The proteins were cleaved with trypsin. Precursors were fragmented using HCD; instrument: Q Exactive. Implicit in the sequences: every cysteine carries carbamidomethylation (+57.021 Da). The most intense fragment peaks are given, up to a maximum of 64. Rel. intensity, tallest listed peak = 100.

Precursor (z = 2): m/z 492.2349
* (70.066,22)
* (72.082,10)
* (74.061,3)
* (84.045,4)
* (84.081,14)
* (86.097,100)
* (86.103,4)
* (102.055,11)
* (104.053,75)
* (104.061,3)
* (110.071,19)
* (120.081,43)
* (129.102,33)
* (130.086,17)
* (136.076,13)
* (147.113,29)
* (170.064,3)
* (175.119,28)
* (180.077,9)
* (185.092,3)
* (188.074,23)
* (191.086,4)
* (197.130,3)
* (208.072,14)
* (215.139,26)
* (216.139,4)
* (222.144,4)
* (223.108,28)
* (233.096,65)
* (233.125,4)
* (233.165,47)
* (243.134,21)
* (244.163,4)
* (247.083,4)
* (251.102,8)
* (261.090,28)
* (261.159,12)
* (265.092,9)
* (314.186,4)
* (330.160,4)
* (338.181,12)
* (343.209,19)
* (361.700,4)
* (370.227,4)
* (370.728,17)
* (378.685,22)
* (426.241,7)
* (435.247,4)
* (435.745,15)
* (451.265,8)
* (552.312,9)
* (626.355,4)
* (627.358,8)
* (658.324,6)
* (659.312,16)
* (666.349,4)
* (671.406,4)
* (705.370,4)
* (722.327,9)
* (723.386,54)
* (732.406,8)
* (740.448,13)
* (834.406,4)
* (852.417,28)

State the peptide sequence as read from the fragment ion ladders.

The precursor's neutral mass is 982.455 Da, given m/z 492.2349 and charge 2+.

y ladder as read from the C-terminus, with water plus a proton (19.018) as the base:
y1 175.119: +156.101 = R
y2 338.181: +163.062 = Y
y3 451.265: +113.084 = L/I
y4 552.312: +101.047 = T
y5 666.349: +114.037 = N
y 852.417: +186.068 = tentatively W, or A + D, or E + G, order unknown
Difference between MH+ and the last y ion: 131.05 = M

Combined: M{186.068}NTLYR. These steps give only the mass of each gap. L = Leu or Ile.

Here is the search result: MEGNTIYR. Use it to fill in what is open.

EG weighs 186.064, for the gap of 186.068.
The peptide's calculated mass is 982.454 Da.

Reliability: 99%
Fragment assignments: 74.061 is imm(T); 84.045 is imm(E-H2O); 86.097 is imm(L/I); 102.055 is imm(E); 104.053 is imm(M); 136.076 is imm(Y); 175.119 is y(1); 197.130 is internal TI-H2O; 215.139 is internal TI; 233.096 is a(2); 261.090 is b(2); 338.181 is y(2); 451.265 is y(3); 552.312 is y(4); 666.349 is y(5); 705.370 is y(6)-H2O; 834.406 is y(7)-H2O; 852.417 is y(7)